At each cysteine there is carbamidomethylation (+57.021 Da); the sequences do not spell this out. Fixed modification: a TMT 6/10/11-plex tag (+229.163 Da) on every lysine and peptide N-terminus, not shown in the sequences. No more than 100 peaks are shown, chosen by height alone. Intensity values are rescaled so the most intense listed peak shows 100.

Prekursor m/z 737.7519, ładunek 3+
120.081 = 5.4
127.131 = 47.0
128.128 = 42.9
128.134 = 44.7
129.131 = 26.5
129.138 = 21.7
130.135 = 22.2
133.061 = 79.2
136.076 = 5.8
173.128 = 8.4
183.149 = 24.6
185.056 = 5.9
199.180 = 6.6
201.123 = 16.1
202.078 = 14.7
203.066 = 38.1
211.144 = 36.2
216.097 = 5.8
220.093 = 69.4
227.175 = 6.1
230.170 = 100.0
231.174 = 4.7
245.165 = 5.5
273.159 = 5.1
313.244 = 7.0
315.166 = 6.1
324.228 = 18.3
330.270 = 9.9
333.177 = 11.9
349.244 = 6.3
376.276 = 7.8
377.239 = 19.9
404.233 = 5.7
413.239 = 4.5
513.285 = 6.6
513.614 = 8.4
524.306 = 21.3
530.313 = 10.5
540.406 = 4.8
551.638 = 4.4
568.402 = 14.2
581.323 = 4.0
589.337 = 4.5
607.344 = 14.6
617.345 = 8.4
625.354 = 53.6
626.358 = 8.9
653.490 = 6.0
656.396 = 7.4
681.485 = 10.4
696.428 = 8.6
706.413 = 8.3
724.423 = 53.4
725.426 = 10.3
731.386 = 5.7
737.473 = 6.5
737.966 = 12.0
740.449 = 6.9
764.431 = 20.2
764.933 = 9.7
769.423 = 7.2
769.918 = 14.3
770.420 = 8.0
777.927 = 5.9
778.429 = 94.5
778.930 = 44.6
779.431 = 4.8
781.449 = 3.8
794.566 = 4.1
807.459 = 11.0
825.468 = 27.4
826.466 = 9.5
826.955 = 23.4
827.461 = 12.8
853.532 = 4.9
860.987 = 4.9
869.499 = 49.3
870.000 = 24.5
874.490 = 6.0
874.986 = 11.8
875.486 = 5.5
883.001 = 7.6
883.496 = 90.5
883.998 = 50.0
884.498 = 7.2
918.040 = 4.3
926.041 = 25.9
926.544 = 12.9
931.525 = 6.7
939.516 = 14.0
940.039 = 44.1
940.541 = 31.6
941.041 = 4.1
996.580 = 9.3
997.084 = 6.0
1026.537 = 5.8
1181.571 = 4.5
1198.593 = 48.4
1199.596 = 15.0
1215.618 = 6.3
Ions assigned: 120.081 imm F, 127.131 reporter, 128.128 reporter, 128.134 reporter, 129.131 reporter, 129.138 reporter, 130.135 reporter, 133.061 y1, 173.128 internal TV-CO, 183.149 internal PL-CO, 199.180 internal LI-CO, 201.123 internal TV, 203.066 y2-NH3, 211.144 internal PL, 216.097 internal TN, 220.093 y2, 227.175 internal LI, 230.170 whole tag, 231.174 whole tag iso1, 315.166 y3-H2O, 324.228 internal PLI, 333.177 y3, 349.244 a1, 377.239 b1, 524.306 b2, 530.313 internal GDK, 568.402 internal KPL, 607.344 b3-H2O, 617.345 internal SGDK, 625.354 b3, 626.358 b3 iso1, 656.396 y6, 681.485 internal KPLI, 696.428 a4, 706.413 b4-H2O, 724.423 b4, 725.426 b4 iso1, 769.423 b10-H2O++, 769.918 b10-NH3++, 770.420 b10-NH3++ iso1, 778.429 b10++, 778.930 b10++ iso1, 779.431 b10++ iso2, 807.459 b5-H2O, 825.468 b5, 826.466 b5 iso1, 826.955 b11++, 827.461 b11++ iso1, 874.490 b12-H2O++, 874.986 b12-NH3++, 875.486 b12-NH3++ iso1, 883.496 b12++, 883.998 b12++ iso1, 884.498 b12++ iso2, 931.525 b13-NH3++, 939.516 b6, 940.039 b13++, 940.541 b13++ iso1, 941.041 b13++ iso2, 996.580 b14++, 997.084 b14++ iso1, 1026.537 b7, 1181.571 b9-NH3, 1198.593 b9, 1199.596 b9 iso1
Assignment: FFTVTNSGDKPLILSN [0.99]
Precursor error: -0.6 ppm | Order not shown by the fragments: G8-D9

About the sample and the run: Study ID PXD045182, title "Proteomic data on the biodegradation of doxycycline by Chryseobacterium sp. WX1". Sampled organism(s): Chryseobacterium sp. P567. The sample: strain: WX1; material: cells; time: 24 h; medium: doxycycline degradation medium. Protease used: trypsin. Fragment spectra were generated by HCD and measured on Orbitrap Exploris 480.